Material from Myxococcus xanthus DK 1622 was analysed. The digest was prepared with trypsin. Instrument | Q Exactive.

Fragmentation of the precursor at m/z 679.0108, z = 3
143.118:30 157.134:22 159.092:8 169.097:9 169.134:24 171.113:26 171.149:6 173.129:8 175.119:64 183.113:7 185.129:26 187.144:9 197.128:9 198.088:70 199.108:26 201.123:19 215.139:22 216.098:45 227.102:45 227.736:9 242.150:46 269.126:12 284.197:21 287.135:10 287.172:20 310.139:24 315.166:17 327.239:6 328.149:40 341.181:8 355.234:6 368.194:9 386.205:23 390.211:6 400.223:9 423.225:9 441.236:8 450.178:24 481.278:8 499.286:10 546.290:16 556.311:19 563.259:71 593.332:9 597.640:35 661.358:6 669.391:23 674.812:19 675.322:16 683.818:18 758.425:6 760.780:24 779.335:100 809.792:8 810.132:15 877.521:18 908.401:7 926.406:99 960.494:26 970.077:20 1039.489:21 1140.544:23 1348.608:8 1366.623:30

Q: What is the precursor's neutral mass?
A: In daltons, 2034.011, from (m/z − 1.00728) × 3.

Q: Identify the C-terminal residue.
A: R = arginine.

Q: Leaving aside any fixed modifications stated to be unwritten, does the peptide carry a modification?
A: Yes, carbamidomethylation on C17.

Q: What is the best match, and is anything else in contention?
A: GSAVALGLPETLFTDLC(cam)DR, high

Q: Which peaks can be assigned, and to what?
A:
143.118,internal AV-CO
157.134,internal AL-CO
171.113,internal AV
175.119,y1
185.129,internal AL
187.144,internal TL-CO
197.128,internal TL-H2O
198.088,b3-H2O
199.108,internal PE-CO
215.139,internal TL
216.098,b3
227.102,internal PE
242.150,internal AVA
284.197,internal VAL
287.172,a4
310.139,internal PET-H2O
315.166,b4
328.149,internal PET
355.234,internal AVAL
368.194,b5-H2O
386.205,b5
441.236,internal LPET
450.178,y3
481.278,b6-H2O
499.286,b6
556.311,b7
563.259,y4
669.391,b8
674.812,y11-H2O^2+
683.818,y11^2+
779.335,y6
908.401,y7-H2O
926.406,y7
1039.489,y8
1140.544,y9
1348.608,y11-H2O
1366.623,y11

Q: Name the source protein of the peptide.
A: Non-haem dioxygenase N-terminal domain-containing protein (MXAN_3878, Q1D5L5), residues 197 to 215.

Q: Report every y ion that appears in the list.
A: y1, y3, y4, y6, y7, y8, y9 and y11.

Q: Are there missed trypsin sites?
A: No.

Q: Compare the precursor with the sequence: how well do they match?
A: From the calculated m/z, 679.0103, an error of +0.7 ppm follows.